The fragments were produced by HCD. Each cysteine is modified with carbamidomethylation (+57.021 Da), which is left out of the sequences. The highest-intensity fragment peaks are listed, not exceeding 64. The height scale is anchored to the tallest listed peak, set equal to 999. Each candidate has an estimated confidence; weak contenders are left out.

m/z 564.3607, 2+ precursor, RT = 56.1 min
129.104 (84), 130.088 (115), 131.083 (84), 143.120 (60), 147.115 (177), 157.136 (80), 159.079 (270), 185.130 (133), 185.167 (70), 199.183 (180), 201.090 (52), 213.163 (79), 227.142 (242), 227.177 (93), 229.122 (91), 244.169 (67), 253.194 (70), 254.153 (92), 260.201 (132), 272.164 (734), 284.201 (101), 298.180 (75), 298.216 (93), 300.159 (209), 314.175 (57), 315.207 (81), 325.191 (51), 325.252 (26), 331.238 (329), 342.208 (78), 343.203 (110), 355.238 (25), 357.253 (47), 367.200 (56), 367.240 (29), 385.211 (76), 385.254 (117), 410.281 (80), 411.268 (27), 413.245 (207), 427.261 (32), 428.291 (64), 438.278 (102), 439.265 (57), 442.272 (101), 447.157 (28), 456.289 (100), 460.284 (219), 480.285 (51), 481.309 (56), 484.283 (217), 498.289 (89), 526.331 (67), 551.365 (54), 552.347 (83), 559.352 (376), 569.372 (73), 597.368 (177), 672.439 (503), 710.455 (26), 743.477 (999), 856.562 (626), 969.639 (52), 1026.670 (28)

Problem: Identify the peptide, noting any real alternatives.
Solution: TGILALVEALK
Assignment confidence: 99%

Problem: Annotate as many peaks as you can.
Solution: 129.104 = y1-H2O+, 130.088 = y1-NH3+, 131.083 = a2+, 147.115 = y1+, 157.136 = internal-LA-CO, 159.079 = b2+, 185.130 = internal-LA, 185.167 = internal-LV-CO, 199.183 = internal-IL-CO, 201.090 = internal-EA, 213.163 = internal-LV, 227.177 = internal-IL, 229.122 = internal-VE, 244.169 = a3+, 254.153 = b3-H2O+, 260.201 = y2+, 272.164 = b3+, 284.201 = internal-GIL, 298.216 = internal-ILA, 300.159 = internal-VEA, 314.175 = internal-EAL, 331.238 = y3+, 342.208 = internal-LVE, 355.238 = internal-GILA, 357.253 = a4+, 367.240 = b4-H2O+, 385.254 = b4+, 413.245 = internal-ALVE, 428.291 = a5+, 438.278 = b5-H2O+, 442.272 = y4-H2O+, 456.289 = b5+, 460.284 = y4+, 551.365 = b6-H2O+, 559.352 = y5+, 569.372 = b6+, 672.439 = y6+, 743.477 = y7+, 856.562 = y8+, 969.639 = y9+, 1026.670 = y10+

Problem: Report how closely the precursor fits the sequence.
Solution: Expected m/z 564.3554; deviation +9.5 ppm.